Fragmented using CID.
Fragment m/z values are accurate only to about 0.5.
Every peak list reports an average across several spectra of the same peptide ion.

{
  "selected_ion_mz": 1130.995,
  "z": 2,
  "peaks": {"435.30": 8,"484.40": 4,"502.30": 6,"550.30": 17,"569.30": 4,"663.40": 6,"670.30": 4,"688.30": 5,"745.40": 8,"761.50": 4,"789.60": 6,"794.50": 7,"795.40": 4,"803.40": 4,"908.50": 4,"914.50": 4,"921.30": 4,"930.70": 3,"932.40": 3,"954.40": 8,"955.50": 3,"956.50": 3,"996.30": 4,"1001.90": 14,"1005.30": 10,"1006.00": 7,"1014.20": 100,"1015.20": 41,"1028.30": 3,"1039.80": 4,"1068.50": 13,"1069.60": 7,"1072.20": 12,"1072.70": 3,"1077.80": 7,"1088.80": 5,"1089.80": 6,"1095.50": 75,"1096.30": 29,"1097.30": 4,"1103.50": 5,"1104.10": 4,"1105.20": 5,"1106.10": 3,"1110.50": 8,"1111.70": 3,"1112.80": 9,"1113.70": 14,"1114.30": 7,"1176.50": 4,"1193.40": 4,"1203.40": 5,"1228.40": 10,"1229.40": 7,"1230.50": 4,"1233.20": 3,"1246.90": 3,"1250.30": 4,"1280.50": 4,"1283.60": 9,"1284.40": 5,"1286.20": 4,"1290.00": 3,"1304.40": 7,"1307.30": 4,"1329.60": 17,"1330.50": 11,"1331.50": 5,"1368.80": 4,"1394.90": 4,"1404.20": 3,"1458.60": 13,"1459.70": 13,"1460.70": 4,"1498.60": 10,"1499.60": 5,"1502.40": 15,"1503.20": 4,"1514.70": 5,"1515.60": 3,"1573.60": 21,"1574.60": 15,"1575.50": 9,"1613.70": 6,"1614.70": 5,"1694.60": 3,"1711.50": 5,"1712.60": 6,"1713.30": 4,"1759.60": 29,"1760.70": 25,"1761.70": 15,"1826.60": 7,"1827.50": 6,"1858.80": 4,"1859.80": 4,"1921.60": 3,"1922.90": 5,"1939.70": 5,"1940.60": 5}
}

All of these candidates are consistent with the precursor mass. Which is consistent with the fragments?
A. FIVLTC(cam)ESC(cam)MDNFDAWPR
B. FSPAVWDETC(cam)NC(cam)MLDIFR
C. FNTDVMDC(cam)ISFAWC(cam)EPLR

(B)
Matched fragment ions of the b and y series: 1 for A, 22 for B and 2 for C.

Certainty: 99%
Fragment annotation:
1014.20	y16(2+)
1759.60	y13
1760.70	y13+i
1573.60	y12
550.30	y4
1329.60	y10
1574.60	y12+i
1458.60	y11
1459.70	y11+i
1068.50	y8
1330.50	y10+i
1228.40	y9
435.30	y3
954.40	y7
794.50	y6
1069.60	y8+i
1229.40	y9+i
502.30	b5
663.40	y5
1939.70	b16
688.30	b6
1940.60	b16+i
914.50	b8-H2O
1858.80	y14
803.40	b7
1859.80	y14+i
670.30	b6-H2O
1193.40	b10
795.40	y6+i
1694.60	b14-NH3
955.50	y7+i
932.40	b8